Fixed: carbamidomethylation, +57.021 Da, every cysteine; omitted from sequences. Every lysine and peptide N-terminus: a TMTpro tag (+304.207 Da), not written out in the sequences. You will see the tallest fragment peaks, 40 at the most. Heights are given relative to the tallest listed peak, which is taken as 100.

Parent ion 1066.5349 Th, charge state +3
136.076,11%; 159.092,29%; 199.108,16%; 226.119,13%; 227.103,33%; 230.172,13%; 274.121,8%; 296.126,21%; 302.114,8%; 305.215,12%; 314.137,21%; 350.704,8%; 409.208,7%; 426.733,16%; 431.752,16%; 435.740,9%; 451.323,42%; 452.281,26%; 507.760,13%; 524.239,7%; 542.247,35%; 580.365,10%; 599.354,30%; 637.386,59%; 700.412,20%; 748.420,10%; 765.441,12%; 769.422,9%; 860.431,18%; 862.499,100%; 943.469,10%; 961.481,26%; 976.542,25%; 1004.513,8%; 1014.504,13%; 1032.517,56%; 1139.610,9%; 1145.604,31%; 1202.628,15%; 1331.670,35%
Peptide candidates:
1. FFTCTAIGEPESIDWYNPQGEK [99%]
PTMs: only the fixed ones | Molecular formula: C133[13C]14H215N29[15N]4O44S | Error: +4.9 ppm | Matched intensity: 87% | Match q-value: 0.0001 | Species: Mus musculus | Measured neutral mass: 3196.583 Da | Residues the ladder does not order: T3-C4, P10-W15
Peaks accounted for:
136.076,11% = immonium Y; 159.092,29% = immonium W; 199.108,16% = int EP-CO; 226.119,13% = int PQ; 227.103,33% = int EP; 230.172,13% = ?; 274.121,8% = int DW-CO; 296.126,21% = int PES-H2O; 302.114,8% = int DW; 305.215,12% = intact tag; 314.137,21% = int PES; 350.704,8% = ?; 409.208,7% = ?; 426.733,16% = ?; 431.752,16% = y5²⁺; 435.740,9% = ?; 451.323,42% = y1; 452.281,26% = b1; 507.760,13% = ?; 524.239,7% = ?; 542.247,35% = int PESID; 580.365,10% = y2; 599.354,30% = b2; 637.386,59% = y3; 700.412,20% = ?; 748.420,10% = y4-NH3; 765.441,12% = y4; 769.422,9% = ?; 860.431,18% = b4; 862.499,100% = y5; 943.469,10% = b5-H2O; 961.481,26% = b5; 976.542,25% = y6; 1004.513,8% = ?; 1014.504,13% = b6-H2O; 1032.517,56% = b6; 1139.610,9% = y7; 1145.604,31% = b7; 1202.628,15% = b8; 1331.670,35% = b9

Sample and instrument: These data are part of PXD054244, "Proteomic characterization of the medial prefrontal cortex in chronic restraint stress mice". The specimen is from Mus musculus. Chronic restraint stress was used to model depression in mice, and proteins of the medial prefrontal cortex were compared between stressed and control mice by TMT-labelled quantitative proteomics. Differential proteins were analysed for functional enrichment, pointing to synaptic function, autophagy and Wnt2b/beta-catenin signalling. Recorded for this sample: material: medial prefrontal cortex. Digestion of the proteins employed trypsin. Spectra from Orbitrap Fusion Lumos.